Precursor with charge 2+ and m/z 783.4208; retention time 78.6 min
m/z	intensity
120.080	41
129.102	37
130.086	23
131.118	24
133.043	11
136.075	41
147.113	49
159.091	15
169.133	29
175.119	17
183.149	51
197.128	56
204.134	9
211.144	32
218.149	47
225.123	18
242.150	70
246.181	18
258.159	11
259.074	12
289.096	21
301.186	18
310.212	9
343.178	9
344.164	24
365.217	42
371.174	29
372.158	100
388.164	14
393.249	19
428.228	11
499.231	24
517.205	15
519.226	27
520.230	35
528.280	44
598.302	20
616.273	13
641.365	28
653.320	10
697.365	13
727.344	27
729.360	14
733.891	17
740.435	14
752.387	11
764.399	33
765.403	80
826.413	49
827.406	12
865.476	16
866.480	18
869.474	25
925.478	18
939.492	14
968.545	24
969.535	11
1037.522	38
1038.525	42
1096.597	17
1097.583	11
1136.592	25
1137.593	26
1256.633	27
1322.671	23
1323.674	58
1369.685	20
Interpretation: VPLC[Carbamidomethyl]QVEVLYFAK (confidence 99%)
Precursor mass error: -3.4 ppm | Explained intensity: 44% | Protein's organism: Homo sapiens | Neutral mass: 1564.827 Da | Order not shown by the fragments: none
Ion assignments: 197.128: b2; 147.113: y1; 826.413: b7; 218.149: y2; 528.280: y4; 365.217: y3; 136.075: Imm-Y; 120.080: Imm-F; 129.102: y1-H2O; 169.133: a2; 371.174: int PLC[Carbamidomethyl]; 641.365: y5; 1256.633: y10; 727.344: int PLC[Carbamidomethyl]QVE; 869.474: y7; 968.545: y8; 499.231: int PLC[Carbamidomethyl]Q; 130.086: y1-NH3; 598.302: b5; 925.478: b8; 1096.597: y9; 733.891: y12++; 517.205: int C[Carbamidomethyl]QVE; 740.435: y6; 388.164: int C[Carbamidomethyl]QV; 697.365: b6; 133.043: Imm-C(cam); 310.212: b3

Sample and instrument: The sample analysed here came from Homo sapiens. Conditions of this sample: clinical group: histologically normal; time: adult; material: spinal cord; extract: SDS-PAGE gel protein fractionation; method: gel fractionation, LTQ Orbitrap Elite; fraction: 22. Protein cleavage by trypsin. Fragmentation: HCD.